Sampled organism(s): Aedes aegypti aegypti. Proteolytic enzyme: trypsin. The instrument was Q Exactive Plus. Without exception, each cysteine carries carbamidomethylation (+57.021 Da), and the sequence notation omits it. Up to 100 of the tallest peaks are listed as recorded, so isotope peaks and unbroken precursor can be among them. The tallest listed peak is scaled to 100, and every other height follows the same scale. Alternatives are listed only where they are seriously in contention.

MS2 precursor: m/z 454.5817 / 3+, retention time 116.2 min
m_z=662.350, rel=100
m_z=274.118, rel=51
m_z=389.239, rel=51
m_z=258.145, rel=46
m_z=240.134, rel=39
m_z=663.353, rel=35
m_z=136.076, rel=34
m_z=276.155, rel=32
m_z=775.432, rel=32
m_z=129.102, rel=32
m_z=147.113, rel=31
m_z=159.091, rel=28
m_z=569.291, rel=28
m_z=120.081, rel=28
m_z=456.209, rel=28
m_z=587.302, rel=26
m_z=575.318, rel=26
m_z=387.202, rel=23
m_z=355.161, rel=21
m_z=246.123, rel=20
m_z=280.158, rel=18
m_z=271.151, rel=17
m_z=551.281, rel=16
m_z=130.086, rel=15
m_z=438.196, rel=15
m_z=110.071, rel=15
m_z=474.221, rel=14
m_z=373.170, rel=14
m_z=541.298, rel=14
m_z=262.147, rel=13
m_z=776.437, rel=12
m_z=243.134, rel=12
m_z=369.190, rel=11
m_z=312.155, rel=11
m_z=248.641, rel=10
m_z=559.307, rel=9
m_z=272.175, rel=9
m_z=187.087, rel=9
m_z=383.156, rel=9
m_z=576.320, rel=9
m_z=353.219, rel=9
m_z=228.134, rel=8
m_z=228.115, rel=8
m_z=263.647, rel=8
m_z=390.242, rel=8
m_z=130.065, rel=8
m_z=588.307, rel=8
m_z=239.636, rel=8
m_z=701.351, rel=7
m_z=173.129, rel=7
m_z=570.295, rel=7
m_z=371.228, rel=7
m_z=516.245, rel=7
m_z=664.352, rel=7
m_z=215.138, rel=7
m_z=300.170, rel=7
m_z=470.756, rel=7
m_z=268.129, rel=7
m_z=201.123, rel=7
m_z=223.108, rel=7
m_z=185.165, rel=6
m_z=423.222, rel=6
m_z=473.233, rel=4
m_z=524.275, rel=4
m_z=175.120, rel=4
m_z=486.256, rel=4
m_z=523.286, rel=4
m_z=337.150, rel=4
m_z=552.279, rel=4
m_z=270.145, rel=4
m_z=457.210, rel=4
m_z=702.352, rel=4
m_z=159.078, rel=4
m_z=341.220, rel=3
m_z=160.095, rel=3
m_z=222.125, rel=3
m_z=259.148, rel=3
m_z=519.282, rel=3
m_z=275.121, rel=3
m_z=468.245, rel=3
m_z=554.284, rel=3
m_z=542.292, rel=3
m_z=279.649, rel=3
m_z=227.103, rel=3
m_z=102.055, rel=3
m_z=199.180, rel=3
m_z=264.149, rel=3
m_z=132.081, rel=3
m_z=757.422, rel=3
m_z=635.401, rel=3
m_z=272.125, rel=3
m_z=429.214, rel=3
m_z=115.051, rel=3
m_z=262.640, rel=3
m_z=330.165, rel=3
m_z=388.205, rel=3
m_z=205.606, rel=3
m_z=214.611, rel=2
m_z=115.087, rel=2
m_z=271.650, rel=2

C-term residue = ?
Lysine, written K.

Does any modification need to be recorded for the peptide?
None to report.

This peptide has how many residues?
Length: 11 residues.

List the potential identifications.
EKDTIISWLEK (99%)

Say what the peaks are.
a1 (102.06) | y1-H2O (129.10) | y2-NH3(2+) (130.07) | y1-NH3 (130.09) | y1 (147.11) | immonium W (159.09) | immonium W M+1 (160.10) | int IS-CO (173.13) | b3(2+) (187.09) | int IS (201.12) | int TI (215.14) | b2-H2O (240.13) | int LE (243.13) | int SW-CO (246.12) | b2 (258.15) | b2 M+1 (259.15) | int WL-CO (272.18) | int SW (274.12) | int SW M+1 (275.12) | y2 (276.16) | y4-NH3(2+) (279.65) | int WL (300.17) | int DTI-H2O (312.16) | int DTI (330.17) | b3-H2O (355.16) | int ISW-H2O (369.19) | y3-H2O (371.23) | b3 (373.17) | int ISW (387.20) | int ISW M+1 (388.21) | y3 (389.24) | y3 M+1 (390.24) | int WLE (429.21) | b4-H2O (456.21) | b4-H2O M+1 (457.21) | b4 (474.22) | int SWLE (516.25) | a5 (559.31) | b5-H2O (569.29) | b5-H2O M+1 (570.30) | y4 (575.32) | y4 M+1 (576.32) | b5 (587.30) | b5 M+1 (588.31) | y5 (662.35) | y5 M+1 (663.35) | y5 M+2 (664.35) | y6-H2O (757.42) | y6 (775.43) | y6 M+1 (776.44)

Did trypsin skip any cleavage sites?
1, C-terminal to K2.